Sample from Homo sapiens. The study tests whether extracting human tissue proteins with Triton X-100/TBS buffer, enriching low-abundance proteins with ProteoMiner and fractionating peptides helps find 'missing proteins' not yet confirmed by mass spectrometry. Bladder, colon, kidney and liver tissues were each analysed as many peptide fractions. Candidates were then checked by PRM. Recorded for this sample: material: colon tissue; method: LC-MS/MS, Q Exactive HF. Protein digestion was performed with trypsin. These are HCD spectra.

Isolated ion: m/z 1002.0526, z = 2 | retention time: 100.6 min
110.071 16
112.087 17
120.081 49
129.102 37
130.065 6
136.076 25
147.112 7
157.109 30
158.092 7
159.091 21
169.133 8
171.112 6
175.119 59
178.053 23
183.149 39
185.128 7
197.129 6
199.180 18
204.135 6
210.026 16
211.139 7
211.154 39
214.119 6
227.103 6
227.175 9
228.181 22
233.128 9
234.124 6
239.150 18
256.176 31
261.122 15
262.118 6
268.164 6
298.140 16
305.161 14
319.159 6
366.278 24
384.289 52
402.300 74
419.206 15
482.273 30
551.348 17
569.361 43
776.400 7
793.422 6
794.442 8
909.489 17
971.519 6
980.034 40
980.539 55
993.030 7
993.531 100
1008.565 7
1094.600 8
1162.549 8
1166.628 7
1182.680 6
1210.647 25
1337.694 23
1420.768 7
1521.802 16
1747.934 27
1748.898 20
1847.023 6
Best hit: RVPEALGWVTTPLFNFR
Assignment confidence: 0.90
Next best: none close
Modifications: none; Monoisotopic mass: 2002.0789 Da; Precursor error: +5.9 ppm; Bond coverage: 8 of 16; Protein: Phosphatidylinositol 4-phosphate 3-kinase C2 domain-containing subunit beta (PIK3C2B, O00750); Residues: 728-744; Organism: Homo sapiens; Precursor neutral mass: 2002.091 Da
Fragment ions:
110.071 16 n/a
112.087 17 Imm-R-NH3
120.081 49 Imm-F
129.102 37 n/a
130.065 6 n/a
136.076 25 n/a
147.112 7 n/a
157.109 30 y1-H2O
158.092 7 y1-NH3
159.091 21 Imm-W
169.133 8 internal-VP-CO
171.112 6 internal-LG
175.119 59 y1
178.053 23 n/a
183.149 39 n/a
185.128 7 internal-AL
197.129 6 internal-VP
199.180 18 n/a
204.135 6 n/a
210.026 16 n/a
211.139 7 n/a
211.154 39 n/a
214.119 6 n/a
227.103 6 internal-PE
227.175 9 n/a
228.181 22 a2
233.128 9 n/a
234.124 6 internal-FN-CO
239.150 18 b2-NH3
256.176 31 b2
261.122 15 n/a
262.118 6 internal-FN
268.164 6 n/a
298.140 16 internal-PEA
305.161 14 y2-NH3
319.159 6 n/a
366.278 24 n/a
384.289 52 n/a
402.300 74 n/a
419.206 15 y3-NH3
482.273 30 b4
551.348 17 n/a
569.361 43 n/a
776.400 7 y6-NH3
793.422 6 y6
794.442 8 n/a
909.489 17 b8
971.519 6 n/a
980.034 40 n/a
980.539 55 n/a
993.030 7 prec-H2O^2
993.531 100 prec-NH3^2
1008.565 7 b9
1094.600 8 y9
1162.549 8 n/a
1166.628 7 n/a
1182.680 6 n/a
1210.647 25 b11
1337.694 23 y11
1420.768 7 b13
1521.802 16 y13
1747.934 27 y15
1748.898 20 n/a
1847.023 6 n/a